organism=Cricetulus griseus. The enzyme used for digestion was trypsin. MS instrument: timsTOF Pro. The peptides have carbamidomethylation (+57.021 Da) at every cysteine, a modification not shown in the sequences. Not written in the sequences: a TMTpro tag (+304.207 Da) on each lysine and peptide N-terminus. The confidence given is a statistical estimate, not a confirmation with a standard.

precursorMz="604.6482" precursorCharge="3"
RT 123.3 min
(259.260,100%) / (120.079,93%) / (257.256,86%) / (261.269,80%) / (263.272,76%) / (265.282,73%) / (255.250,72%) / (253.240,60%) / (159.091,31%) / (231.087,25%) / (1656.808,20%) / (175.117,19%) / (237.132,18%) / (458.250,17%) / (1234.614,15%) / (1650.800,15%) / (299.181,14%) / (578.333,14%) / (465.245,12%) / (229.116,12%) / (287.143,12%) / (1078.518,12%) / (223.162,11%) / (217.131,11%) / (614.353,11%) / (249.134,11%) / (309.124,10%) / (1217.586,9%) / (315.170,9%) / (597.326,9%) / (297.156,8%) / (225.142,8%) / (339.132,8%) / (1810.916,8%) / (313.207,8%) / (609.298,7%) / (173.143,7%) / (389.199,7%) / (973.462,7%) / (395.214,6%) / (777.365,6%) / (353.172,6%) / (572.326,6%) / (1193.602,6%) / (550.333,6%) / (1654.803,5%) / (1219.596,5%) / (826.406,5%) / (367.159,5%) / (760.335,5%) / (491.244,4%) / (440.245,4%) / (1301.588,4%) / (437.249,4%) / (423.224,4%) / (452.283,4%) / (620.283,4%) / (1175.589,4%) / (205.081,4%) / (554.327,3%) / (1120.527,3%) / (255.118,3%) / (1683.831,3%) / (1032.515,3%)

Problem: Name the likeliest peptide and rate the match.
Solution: CLPFFNDRPWR
Confidence: firm, 99%

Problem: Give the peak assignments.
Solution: 175.117: y1; 458.250: y3; 614.353: y4; 1234.614: y9; 465.245: b1; 578.333: b2; 597.326: y4-17; 826.406: y6-17; 973.462: y7-17; 1120.527: y8-17; 1217.586: y9-17; 609.298: y9-17^2+; 437.249: a1; 550.333: a2; 777.365: PFFNDR internal; 120.079: imm. F; 159.091: imm. W

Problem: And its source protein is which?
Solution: Laminin subunit gamma-1 (Lamc1, A0A8C2LYC0), residues 317 to 327 (other genes whose proteins hold it: 1).

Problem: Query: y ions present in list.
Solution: y1, y3, y4 and y9.

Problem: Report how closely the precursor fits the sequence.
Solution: The error is -1.9 ppm relative to the theoretical m/z of 604.6493.

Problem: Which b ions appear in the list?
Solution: b1 and b2.